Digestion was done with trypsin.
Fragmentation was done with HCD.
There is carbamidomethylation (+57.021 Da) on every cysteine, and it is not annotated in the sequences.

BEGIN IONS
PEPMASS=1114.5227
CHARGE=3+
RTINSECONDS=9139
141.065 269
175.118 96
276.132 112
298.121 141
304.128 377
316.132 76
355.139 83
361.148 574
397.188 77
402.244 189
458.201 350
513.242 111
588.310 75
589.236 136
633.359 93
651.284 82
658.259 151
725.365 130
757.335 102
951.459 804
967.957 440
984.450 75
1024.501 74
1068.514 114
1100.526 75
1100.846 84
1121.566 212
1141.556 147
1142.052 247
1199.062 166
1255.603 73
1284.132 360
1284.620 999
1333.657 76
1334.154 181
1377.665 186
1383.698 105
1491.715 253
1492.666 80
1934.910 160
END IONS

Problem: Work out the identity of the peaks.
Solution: {"y1 +R": 175.118, "y3 +NL": 402.244, "y5 +AD": 588.310, "y6 +H": 725.365, "y8 +PE": 951.459, "y10 +GI": 1121.566, "y11 +Y": 1284.620, "y12 +V": 1383.698, "y17": 1934.910, "y17(2+)": 967.957, "y18(2+) +L": 1024.501, "y20(2+) +FS": 1141.556, "y21(2+) +D": 1199.062, "y22(2+) +L": 1255.603, "y24(2+) +VG": 1333.657, "b1 +(carb)-P": 141.065, "b2 +Y": 304.128, "b3 +G": 361.148, "b4 +P": 458.201, "b5 +M": 589.236, "b6-H2O": 658.259, "b7-H2O": 757.335, "a2": 276.132, "internal-PMS-H2O": 298.121, "internal-PMS": 316.132, "y20(2+) 13C": 1142.052, "y24(2+) 13C": 1334.154}

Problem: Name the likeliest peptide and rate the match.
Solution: (carb)-PYGPMSVGLDFSLPGMEHVYGIPEHADNLR [very strong]

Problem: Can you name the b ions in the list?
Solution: b1, b2, b3, b4 and b5.

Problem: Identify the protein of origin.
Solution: Neutral alpha-glucosidase AB (GANAB, Q14697), residues 238 to 267.

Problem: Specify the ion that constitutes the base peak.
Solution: mz=1284.620; ion=y11; description=the last 11 residues (YGIPEHADNLR), charge 1+

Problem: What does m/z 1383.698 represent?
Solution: m/z 1383.698 is due to y12, that is, the last 12 residues (VYGIPEHADNLR), charge 1+.